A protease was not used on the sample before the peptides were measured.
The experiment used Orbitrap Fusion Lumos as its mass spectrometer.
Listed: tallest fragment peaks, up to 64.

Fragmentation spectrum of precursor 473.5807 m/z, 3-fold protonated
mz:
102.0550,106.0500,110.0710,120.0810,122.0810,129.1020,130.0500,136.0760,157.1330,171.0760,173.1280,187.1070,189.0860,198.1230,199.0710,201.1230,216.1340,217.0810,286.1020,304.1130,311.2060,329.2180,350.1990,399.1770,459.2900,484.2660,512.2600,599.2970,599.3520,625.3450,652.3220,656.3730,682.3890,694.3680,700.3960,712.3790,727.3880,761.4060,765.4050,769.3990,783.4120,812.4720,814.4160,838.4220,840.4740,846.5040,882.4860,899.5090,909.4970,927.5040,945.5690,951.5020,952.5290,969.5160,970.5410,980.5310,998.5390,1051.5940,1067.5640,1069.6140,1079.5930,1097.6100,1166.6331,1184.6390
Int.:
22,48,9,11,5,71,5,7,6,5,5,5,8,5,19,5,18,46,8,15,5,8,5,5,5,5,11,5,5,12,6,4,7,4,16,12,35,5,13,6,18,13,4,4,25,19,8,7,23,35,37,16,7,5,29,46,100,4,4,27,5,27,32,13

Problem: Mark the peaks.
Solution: 106.0500 [y1 +S]; 216.1340 [b2 +SK]; 329.2180 [b3 +L]; 727.3880 [b6 +FNH]; 840.4740 [b7 +L]; 927.5040 [b8 +S]; 998.5390 [b9 +A]; 1097.6100 [b10 +V]; 1184.6390 [b11 +S]; 217.0810 [y2-H2O]; 304.1130 [y3-H2O]; 198.1230 [b2-H2O]; 311.2060 [b3-H2O]; 909.4970 [b8-H2O]; 980.5310 [b9-H2O]; 1079.5930 [b10-H2O]; 1166.6331 [b11-H2O]; 812.4720 [a7]; 899.5090 [a8]; 970.5410 [a9]; 1069.6140 [a10]; 173.1280 [internal-LS-CO]; 187.1070 [internal-VS]; 201.1230 [internal-LS]; 399.1770 [internal-FNH]; 512.2600 [internal-LFNH]; 102.0550 [immonium E]; 110.0710 [immonium H]; 120.0810 [immonium F]

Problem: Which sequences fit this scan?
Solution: SKLFNHLSAVSES
Confidence: 99%

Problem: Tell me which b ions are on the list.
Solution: b2, b3, b6, b7, b8, b9, b10 and b11.

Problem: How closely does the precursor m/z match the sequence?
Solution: Calculated m/z 473.5807 implies an error of +0.1 ppm.

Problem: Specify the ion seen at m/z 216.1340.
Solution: Peak at m/z 216.1340, assigned b2: the first 2 residues (SK), charge 1+.

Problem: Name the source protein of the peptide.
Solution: Adenylyl cyclase-associated protein 1 (CAP1, Q01518, Homo sapiens), residues 125 to 137.